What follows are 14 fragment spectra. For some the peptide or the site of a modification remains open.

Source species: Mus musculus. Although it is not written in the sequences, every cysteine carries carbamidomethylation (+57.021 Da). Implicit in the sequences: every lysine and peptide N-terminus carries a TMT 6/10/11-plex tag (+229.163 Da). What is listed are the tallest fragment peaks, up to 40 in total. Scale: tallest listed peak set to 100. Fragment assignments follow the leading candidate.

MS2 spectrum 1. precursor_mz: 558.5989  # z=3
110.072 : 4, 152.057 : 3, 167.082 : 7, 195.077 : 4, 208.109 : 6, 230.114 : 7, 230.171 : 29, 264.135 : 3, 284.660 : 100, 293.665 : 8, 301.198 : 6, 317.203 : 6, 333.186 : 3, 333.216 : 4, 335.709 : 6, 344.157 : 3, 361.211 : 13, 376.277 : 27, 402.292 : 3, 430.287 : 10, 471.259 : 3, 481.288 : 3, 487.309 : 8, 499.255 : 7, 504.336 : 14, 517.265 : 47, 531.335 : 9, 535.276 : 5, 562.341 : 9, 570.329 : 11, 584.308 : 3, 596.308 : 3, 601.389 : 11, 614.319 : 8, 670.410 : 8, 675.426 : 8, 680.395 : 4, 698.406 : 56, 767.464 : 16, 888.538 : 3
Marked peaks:
376.277 → y1
504.336 → y2
601.389 → y3
301.198 → y3²⁺
361.211 → b1
487.309 → y2-NH3
670.410 → y4-H3PO4
335.709 → y4-H3PO4²⁺
767.464 → y5-H3PO4
481.288 → y7-H3PO4²⁺
517.265 → b3-H3PO4
614.319 → b4-H3PO4
333.216 → a1
230.171 → tag ion
What it could be:
1. MSS(+79.97)PPPS(+79.97)PQK (90%)
2. MS(+79.97)SPPPS(+79.97)PQK (10%)
Modifications: phosphorylation on S3 and phosphorylation on S7; Precursor mass error: +2.8 ppm; Bond coverage: 4 of 9; Species: Mus musculus; Order not shown by the fragments: S2-S7

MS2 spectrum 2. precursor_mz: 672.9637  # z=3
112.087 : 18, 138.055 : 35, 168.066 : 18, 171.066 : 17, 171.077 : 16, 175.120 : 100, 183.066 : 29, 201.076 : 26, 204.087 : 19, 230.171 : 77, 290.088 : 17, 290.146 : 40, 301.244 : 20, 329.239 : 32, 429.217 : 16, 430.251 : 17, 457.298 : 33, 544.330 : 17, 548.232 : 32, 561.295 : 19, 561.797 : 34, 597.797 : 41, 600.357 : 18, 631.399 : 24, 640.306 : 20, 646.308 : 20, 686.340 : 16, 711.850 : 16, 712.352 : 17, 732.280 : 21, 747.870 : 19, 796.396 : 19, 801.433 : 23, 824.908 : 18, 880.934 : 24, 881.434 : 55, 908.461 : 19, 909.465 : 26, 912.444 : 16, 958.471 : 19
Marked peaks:
175.120 → y1
290.146 → y2
548.232 → y4
329.239 → b1
457.298 → b2
544.330 → b3
801.433 → b5
732.280 → y6-H3PO4
686.340 → b10-H3PO4²⁺
301.244 → a1
640.306 → parent-H3PO4³⁺
112.087 → imm(R-NH3)
230.171 → tag ion
What it could be:
1. VQSQEETRS(+79.97)DEEDR (85%)
2. VQSQEET(+79.97)RSDEEDR (10%)
Modifications: phosphorylation on S9; Precursor mass error: +2.8 ppm; Bond coverage: 7 of 13; Species: Mus musculus; Order not shown by the fragments: Q4-E5, E6-D10

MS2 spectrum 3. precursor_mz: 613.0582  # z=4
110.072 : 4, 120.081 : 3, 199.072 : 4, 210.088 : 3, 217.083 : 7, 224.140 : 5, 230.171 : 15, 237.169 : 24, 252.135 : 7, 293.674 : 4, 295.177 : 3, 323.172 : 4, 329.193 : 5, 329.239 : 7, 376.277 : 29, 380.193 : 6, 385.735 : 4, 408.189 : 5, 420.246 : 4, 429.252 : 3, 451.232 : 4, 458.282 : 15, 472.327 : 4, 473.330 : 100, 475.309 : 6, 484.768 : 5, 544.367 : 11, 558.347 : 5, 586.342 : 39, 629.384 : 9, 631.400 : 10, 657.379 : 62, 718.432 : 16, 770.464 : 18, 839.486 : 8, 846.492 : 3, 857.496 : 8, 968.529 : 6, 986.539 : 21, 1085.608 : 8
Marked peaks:
376.277 → y1
473.330 → y2
237.169 → y2²⁺
544.367 → y3
631.400 → y4
718.432 → y5
846.492 → y6
329.239 → b1
458.282 → b2
586.342 → b3
657.379 → b4
770.464 → b5
857.496 → b6
986.539 → b7
1085.608 → b8
839.486 → b6-H2O
968.529 → b7-H2O
558.347 → a3
629.384 → a4
199.072 → int SE-H2O
217.083 → int SE
230.171 → tag ion
What it could be:
1. VEQALSEVAS(+79.97)S(+79.97)LQSSAPK (95%)
Modifications: phosphorylation on S10 and phosphorylation on S11; Precursor mass error: +3.3 ppm; Bond coverage: 14 of 17; Species: Mus musculus; Order not shown by the fragments: A9-L12

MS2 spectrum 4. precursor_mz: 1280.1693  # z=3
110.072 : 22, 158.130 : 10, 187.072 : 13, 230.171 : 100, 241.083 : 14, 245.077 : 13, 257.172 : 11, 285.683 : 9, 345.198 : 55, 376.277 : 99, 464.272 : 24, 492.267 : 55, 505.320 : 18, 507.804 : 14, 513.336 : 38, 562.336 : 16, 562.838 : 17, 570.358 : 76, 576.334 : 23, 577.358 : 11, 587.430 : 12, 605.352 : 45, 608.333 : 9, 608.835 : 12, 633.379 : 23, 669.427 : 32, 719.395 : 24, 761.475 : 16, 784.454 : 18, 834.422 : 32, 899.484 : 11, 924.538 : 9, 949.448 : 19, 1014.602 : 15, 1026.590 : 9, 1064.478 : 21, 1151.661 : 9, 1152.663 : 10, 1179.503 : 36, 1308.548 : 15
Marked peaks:
376.277 → y1
513.336 → y2
257.172 → y2²⁺
570.358 → y3
285.683 → y3²⁺
669.427 → y4
784.454 → y5
899.484 → y6
345.198 → b1
492.267 → b2
605.352 → b3
719.395 → b4
834.422 → b5
949.448 → b6
1064.478 → b7
1179.503 → b8
1308.548 → b9
464.272 → a2
577.358 → a3
187.072 → int EG
245.077 → int DE
110.072 → imm(H)
230.171 → tag ion
What it could be:
1. DFINDDDDEEEGEEDEGS(+79.97)DSGDSEDDVGHK (35%)
2. DFINDDDDEEEGEEDEGSDS(+79.97)GDSEDDVGHK (35%)
3. DFINDDDDEEEGEEDEGSDSGDS(+79.97)EDDVGHK (30%)
Species: Mus musculus

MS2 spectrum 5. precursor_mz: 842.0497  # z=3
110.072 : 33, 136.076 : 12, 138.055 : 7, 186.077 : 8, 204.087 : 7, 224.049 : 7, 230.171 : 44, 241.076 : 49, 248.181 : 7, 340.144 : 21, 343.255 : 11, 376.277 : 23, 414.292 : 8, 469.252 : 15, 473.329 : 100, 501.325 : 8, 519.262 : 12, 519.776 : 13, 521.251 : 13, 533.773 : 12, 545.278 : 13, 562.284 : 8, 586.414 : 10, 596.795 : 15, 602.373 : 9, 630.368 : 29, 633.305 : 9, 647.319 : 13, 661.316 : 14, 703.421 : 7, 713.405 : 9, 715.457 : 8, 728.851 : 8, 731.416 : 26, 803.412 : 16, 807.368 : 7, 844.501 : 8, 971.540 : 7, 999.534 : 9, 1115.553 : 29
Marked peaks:
376.277 → y1
473.329 → y2
586.414 → y3
715.457 → y4
844.501 → y5
343.255 → b1
414.292 → b2
501.325 → b3
630.368 → b4
731.416 → b5
713.405 → b5-H2O
469.252 → b7-H3PO4²⁺
533.773 → b8-H3PO4²⁺
562.284 → b9-H3PO4²⁺
602.373 → a4
703.421 → a5
110.072 → imm(H)
136.076 → imm(Y)
230.171 → tag ion
What it could be:
1. IASETHS(+79.97)EGS(+79.97)EYEELPK (60%)
2. IASETHS(+79.97)EGSEY(+79.97)EELPK (40%)

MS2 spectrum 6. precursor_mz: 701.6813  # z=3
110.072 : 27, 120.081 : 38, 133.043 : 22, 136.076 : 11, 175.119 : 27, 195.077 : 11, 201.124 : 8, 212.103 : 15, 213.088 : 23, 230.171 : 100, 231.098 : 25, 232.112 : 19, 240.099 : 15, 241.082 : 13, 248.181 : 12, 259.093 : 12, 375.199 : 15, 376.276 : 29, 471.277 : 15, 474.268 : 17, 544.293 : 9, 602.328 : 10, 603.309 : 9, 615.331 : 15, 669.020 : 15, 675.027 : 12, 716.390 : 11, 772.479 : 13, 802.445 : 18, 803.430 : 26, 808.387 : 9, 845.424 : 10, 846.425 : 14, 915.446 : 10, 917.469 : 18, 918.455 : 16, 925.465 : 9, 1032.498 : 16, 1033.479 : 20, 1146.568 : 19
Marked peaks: no assignments
What it could be: no peptide assigned

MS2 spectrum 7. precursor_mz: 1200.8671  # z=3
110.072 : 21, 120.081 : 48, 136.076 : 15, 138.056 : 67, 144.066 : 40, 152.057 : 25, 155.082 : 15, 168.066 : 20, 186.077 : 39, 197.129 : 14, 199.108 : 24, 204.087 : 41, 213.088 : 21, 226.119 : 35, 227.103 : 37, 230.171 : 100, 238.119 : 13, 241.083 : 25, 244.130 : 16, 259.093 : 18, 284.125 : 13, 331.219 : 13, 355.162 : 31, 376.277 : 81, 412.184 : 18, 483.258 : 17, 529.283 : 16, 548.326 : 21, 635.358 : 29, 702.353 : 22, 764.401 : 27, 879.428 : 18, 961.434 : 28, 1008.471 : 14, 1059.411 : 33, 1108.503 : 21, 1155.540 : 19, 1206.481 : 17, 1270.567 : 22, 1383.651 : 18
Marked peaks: no assignments
What it could be: none found

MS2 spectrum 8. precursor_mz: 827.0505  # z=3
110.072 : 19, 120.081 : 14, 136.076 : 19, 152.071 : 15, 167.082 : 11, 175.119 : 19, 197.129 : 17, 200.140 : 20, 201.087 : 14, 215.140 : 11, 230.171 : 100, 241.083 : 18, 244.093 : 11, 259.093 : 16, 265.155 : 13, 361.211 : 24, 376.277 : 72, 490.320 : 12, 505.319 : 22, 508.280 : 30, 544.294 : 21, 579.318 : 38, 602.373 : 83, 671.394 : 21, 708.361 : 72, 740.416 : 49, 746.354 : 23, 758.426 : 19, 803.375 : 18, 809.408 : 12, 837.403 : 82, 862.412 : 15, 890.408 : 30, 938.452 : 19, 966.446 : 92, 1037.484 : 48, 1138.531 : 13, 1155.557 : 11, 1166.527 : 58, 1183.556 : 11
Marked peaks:
376.277 → y1
505.319 → y2
602.373 → y3
361.211 → b1
508.280 → b2
579.318 → b3
708.361 → b4
837.403 → b5
966.446 → b6
1037.484 → b7
1166.527 → b8
671.394 → y4-H3PO4
758.426 → y5-H3PO4
809.408 → a5
938.452 → a6
1138.531 → a8
197.129 → int LT-H2O
201.087 → int AE
215.140 → int LT
241.083 → int EE-H2O
244.093 → int QD
259.093 → int EE
120.081 → imm(F)
230.171 → tag ion
What it could be:
1. MFAEEEAELTQDSS(+79.97)PEK (90%)
2. MFAEEEAELTQDS(+79.97)SPEK (10%)
Modifications: phosphorylation on S14; Precursor mass error: +0.7 ppm; Bond coverage: 11 of 16; Species: Mus musculus; Order not shown by the fragments: L9-S14

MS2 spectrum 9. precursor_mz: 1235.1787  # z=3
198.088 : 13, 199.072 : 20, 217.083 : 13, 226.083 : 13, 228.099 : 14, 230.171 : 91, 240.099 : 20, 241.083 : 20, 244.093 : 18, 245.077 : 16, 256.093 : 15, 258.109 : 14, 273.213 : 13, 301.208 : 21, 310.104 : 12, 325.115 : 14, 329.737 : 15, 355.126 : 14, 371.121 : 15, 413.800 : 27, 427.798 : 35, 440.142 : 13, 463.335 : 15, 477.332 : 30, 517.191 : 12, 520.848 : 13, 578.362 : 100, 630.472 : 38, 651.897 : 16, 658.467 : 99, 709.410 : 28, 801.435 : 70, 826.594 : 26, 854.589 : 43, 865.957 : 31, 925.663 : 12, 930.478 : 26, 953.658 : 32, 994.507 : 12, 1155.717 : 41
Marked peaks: no assignments
What it could be: not identified

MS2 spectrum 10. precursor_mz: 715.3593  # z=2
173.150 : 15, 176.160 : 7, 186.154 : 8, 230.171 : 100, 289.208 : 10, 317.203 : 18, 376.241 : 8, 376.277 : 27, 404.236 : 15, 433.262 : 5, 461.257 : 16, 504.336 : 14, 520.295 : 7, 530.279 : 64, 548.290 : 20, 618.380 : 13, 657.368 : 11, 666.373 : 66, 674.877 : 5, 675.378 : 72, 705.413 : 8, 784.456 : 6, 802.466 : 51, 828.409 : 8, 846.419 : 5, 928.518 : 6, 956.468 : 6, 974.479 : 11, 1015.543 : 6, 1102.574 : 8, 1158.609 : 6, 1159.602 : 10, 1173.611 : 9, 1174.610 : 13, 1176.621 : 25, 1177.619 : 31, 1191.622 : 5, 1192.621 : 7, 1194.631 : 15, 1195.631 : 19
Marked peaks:
376.277 → y1
504.336 → y2
618.380 → y3
705.413 → y4
802.466 → y5
317.203 → b1
404.236 → b2
461.257 → b3
784.456 → y5-H2O
1015.543 → y8-H3PO4
530.279 → b4-H3PO4
828.409 → b7-H3PO4
956.468 → b8-H3PO4
289.208 → a1
376.241 → a2
433.262 → a3
666.373 → parent-H3PO4²⁺
230.171 → tag ion
What it could be:
1. SSGS(+79.97)PSNQK (95%)
Modifications: phosphorylation on S4; Precursor mass error: +1.7 ppm; Bond coverage: 8 of 8; Species: Mus musculus; Order not shown by the fragments: none

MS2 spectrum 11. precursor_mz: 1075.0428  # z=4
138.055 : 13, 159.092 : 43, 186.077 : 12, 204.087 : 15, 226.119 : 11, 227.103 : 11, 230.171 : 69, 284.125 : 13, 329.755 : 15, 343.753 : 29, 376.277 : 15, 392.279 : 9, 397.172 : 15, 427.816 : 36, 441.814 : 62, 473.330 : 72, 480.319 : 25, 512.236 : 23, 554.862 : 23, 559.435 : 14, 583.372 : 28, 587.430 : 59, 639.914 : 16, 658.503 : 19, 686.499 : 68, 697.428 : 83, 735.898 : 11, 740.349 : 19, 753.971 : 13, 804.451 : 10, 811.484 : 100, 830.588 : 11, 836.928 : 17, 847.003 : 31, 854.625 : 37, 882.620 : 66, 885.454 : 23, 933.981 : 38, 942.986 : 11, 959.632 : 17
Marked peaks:
376.277 → y1
473.330 → y2
830.588 → y3
959.632 → y4
480.319 → y4²⁺
587.430 → b1
686.499 → b2
343.753 → b2²⁺
392.279 → b3²⁺
882.620 → b4
441.814 → b4²⁺
554.862 → b6²⁺
583.372 → b7²⁺
639.914 → b8²⁺
697.428 → b9²⁺
753.971 → b10²⁺
811.484 → b11²⁺
847.003 → b12²⁺
559.435 → a1
658.503 → a2
854.625 → a4
227.103 → int PE
284.125 → int PEG
512.236 → int PEGLD
159.092 → imm(W)
230.171 → tag ion
What it could be:
1. KVPVPEGLDLDAWINEPPS(+79.97)DSES(+79.97)EDEKPK (35%)
2. KVPVPEGLDLDAWINEPPSDS(+79.97)ES(+79.97)EDEKPK (30%)
3. KVPVPEGLDLDAWINEPPS(+79.97)DS(+79.97)ESEDEKPK (30%)
Species: Mus musculus

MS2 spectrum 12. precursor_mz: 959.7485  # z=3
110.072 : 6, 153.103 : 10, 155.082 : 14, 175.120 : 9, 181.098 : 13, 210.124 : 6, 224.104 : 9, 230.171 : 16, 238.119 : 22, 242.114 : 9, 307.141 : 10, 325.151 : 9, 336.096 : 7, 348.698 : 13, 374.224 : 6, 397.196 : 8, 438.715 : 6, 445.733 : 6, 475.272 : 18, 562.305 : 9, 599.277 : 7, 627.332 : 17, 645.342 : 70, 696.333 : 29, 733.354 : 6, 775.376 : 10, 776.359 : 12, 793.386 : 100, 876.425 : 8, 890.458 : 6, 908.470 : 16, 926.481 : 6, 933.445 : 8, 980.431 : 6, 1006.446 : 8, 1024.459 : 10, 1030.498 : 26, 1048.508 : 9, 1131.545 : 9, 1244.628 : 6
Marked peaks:
175.120 → y1
599.277 → y5
696.333 → y6
793.386 → y7
397.196 → y7²⁺
374.224 → b2
475.272 → b3
562.305 → b4
775.376 → y7-H2O
776.359 → y7-NH3
876.425 → y8-H3PO4
438.715 → y8-H3PO4²⁺
933.445 → y9-H3PO4
1030.498 → y10-H3PO4
1131.545 → y11-H3PO4
1244.628 → y12-H3PO4
645.342 → b5-H3PO4
1024.459 → b8-H3PO4
155.082 → int PG
224.104 → int PGS-H2O
242.114 → int PGS
336.096 → int PGT(+79.97)
230.171 → tag ion
What it could be:
1. SGTST(+79.97)PT(+79.97)TPGSTAITPGT(+79.97)PPSYSSR (95%)
Modifications: phosphorylation on T5, phosphorylation on T7 and phosphorylation on T18; Precursor mass error: +4.0 ppm; Bond coverage: 7 of 24; Species: Mus musculus; Order not shown by the fragments: S1-G2, T5-T18, S21-S24

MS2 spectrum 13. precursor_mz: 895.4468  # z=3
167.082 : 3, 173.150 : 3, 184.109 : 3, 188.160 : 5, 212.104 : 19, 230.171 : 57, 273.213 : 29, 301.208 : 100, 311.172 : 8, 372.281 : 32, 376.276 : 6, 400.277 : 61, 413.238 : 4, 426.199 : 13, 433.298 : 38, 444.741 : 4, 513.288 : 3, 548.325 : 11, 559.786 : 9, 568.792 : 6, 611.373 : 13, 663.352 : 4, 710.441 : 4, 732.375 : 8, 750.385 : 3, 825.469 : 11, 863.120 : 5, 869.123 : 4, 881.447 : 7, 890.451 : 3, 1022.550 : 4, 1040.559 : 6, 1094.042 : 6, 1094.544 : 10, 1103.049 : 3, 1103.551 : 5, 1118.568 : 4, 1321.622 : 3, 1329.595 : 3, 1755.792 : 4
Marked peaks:
376.276 → y1
433.298 → y2
548.325 → y3
663.352 → y4
301.208 → b1
400.277 → b2
611.373 → b4
710.441 → b5
825.469 → b6
1040.559 → b9
732.375 → y5-H3PO4
444.741 → y6-H3PO4²⁺
1118.568 → y8-H3PO4
559.786 → y8-H3PO4²⁺
881.447 → y15-H3PO4²⁺
1094.042 → y19-H3PO4²⁺
1022.550 → b9-H2O
273.213 → a1
372.281 → a2
184.109 → int PN-CO
212.104 → int PN
311.172 → int VPN
426.199 → int PNVD
230.171 → tag ion
1094.544 → y19-H3PO4²⁺ isotope
What it could be:
1. AVPNVDAGSIISDTERS(+79.97)DDGK (55%)
2. AVPNVDAGSIISDT(+79.97)ERSDDGK (25%)
3. AVPNVDAGSIIS(+79.97)DTERSDDGK (15%)
Species: Mus musculus

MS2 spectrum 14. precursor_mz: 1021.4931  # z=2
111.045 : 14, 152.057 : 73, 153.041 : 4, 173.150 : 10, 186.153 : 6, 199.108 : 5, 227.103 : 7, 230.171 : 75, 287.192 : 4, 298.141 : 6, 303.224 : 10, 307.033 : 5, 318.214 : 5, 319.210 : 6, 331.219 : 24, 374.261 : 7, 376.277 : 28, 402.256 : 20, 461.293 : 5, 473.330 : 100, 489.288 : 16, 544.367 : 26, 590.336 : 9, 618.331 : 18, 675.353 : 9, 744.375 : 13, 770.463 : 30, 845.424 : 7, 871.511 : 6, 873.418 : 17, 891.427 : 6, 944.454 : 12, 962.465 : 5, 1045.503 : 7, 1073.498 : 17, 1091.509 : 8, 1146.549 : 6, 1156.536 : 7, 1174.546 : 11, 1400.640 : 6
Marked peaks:
376.277 → y1
473.330 → y2
544.367 → y3
770.463 → y5
331.219 → b1
402.256 → b2
489.288 → b3
618.331 → b4
675.353 → b5
891.427 → b7
962.465 → b8
1091.509 → b9
744.375 → b6-H2O
873.418 → b7-H2O
944.454 → b8-H2O
1073.498 → b9-H2O
1174.546 → b10-H3PO4
1400.640 → b12-H3PO4
303.224 → a1
374.261 → a2
461.293 → a3
590.336 → a4
199.108 → int PE-CO
227.103 → int PE
298.141 → int PEA
230.171 → tag ion
What it could be:
1. TASEGSEAET(+79.97)PEAPK (70%)
2. TASEGS(+79.97)EAETPEAPK (30%)
Species: Mus musculus